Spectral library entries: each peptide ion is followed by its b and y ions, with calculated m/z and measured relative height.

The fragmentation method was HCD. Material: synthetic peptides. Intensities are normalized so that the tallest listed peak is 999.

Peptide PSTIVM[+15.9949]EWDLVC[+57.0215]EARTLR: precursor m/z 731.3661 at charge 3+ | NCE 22
175.119[102] [y1]
185.092[266] [b2]
286.140[190] [b3]
399.224[254] [b4]
453.235[63] [y7^2]
498.292[185] [b5]
559.311[143] [y9^2]
616.824[79] [y10^2]
645.328[122] [b6]
709.864[228] [y11^2]
774.370[281] [b7]
774.385[281] [y12^2]
847.903[590] [y13^2]
897.437[999] [y14^2]
953.979[337] [y15^2]
1004.503[653] [y16^2]
1048.019[369] [y17^2]

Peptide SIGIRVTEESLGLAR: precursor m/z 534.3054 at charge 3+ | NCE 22
201.123[141] [b2]
246.156[20] [y2]
258.145[5] [b3]
265.176[15] [y5^2]
308.692[7] [y6^2]
359.240[22] [y3]
364.227[5] [b7^2]
416.262[209] [y4]
493.269[32] [b9^2]
529.346[42] [y5]
536.785[60] [b10^2]
593.327[8] [b11^2]
615.844[33] [y11^2]
616.378[64] [y6]
621.838[8] [b12^2]
672.386[22] [y12^2]
700.896[999] [y13^2]
727.446[7] [b7]
745.420[21] [y7]
856.489[25] [b8]
874.463[6] [y8]
985.531[24] [b9]
1072.563[31] [b10]

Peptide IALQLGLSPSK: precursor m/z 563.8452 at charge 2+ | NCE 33
147.113[222] [y1]
185.128[999] [b2]
234.145[78] [y2]
298.213[177] [b3]
331.198[719] [y3]
351.213[17] [y7^2]
415.243[45] [y8^2]
418.230[492] [y4]
426.271[247] [b4]
471.785[96] [y9^2]
531.314[137] [y5]
539.355[22] [b5]
588.335[940] [y6]
596.377[25] [b6]
701.419[937] [y7]
829.478[426] [y8]
942.562[460] [y9]
1013.599[302] [y10]

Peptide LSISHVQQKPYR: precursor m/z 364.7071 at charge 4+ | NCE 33
175.119[446] [y1]
201.123[205] [b2]
218.121[76] [y3^2]
338.182[153] [y2]
352.530[95] [y8^3]
381.540[126] [y9^3]
435.235[999] [y3]
459.761[145] [y7^2]
528.291[237] [y8^2]
563.330[164] [y4]
571.807[490] [y9^2]
628.349[31] [y10^2]
691.389[199] [y5]
819.447[412] [y6]
918.516[342] [y7]

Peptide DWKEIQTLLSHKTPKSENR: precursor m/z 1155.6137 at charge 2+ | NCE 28
175.119[118] [y1]
559.251[99] [b4]
672.335[79] [b5]
730.384[250] [y6]
800.394[34] [b6]
831.432[143] [y7]
876.492[60] [y15^2]
941.013[52] [y16^2]
959.527[74] [y8]
1005.061[56] [y17^2]
1068.558[36] [b18^2]
1096.586[94] [y9]
1098.100[999] [y18^2]
1127.609[87] [b9]
1183.618[122] [y10]
1296.702[90] [y11]

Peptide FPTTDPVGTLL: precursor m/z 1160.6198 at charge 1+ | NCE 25
245.128[29] [b2]
245.186[7] [y2]
346.176[15] [b3]
403.255[15] [y4]
447.224[20] [b4]
562.251[421] [b5]
599.376[999] [y6]
659.304[37] [b6]
714.403[119] [y7]
758.372[547] [b7]
815.393[179] [b8]
916.441[332] [b9]
1013.551[89] [y10]
1029.525[497] [b10]

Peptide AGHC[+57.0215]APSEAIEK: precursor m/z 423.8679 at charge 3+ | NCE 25
129.066[13] [b2]
147.113[203] [y1]
195.123[16] [y3^2]
213.581[5] [b4^2]
230.642[49] [y4^2]
249.100[107] [b5^2]
266.125[95] [b3]
276.155[328] [y2]
295.163[5] [y5^2]
297.626[346] [b6^2]
341.142[169] [b7^2]
387.206[655] [y7^2]
389.239[302] [y3]
405.664[133] [b8^2]
422.724[5] [y8^2]
426.155[230] [b4]
441.182[69] [b9^2]
460.277[803] [y4]
497.193[999] [b5]
502.740[4] [y9^2]
589.319[490] [y5]
594.245[31] [b6]
599.780[49] [y11^2]
676.351[692] [y6]
681.277[118] [b7]
773.404[283] [y7]
810.320[85] [b8]
881.357[64] [b9]
994.441[4] [b10]
1004.472[13] [y9]

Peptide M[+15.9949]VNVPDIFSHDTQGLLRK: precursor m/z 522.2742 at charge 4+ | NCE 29
147.113[24] [y1]
208.653[8] [y3^2]
247.111[194] [b2]
265.195[9] [y4^2]
293.705[21] [y5^2]
303.214[16] [y2]
356.537[29] [y9^3]
361.154[137] [b3]
385.547[29] [y10^3]
408.259[42] [y7^2]
416.298[108] [y3]
434.570[124] [y11^3]
460.222[295] [b4]
465.772[34] [y8^2]
472.265[150] [y12^3]
510.607[22] [y13^3]
529.382[27] [y4]
534.301[171] [y9^2]
542.958[959] [y14^3]
575.981[88] [y15^3]
577.817[389] [y10^2]
586.404[169] [y5]
613.995[23] [y16^3]
651.352[588] [y11^2]
672.302[88] [b6]
707.894[189] [y12^2]
714.462[27] [y6]
765.407[216] [y13^2]
779.354[8] [b14^2]
785.386[62] [b7]
813.934[999] [y14^2]
863.468[24] [y15^2]
930.537[55] [y8]
1067.596[14] [y9]
1154.628[18] [y10]
1301.696[14] [y11]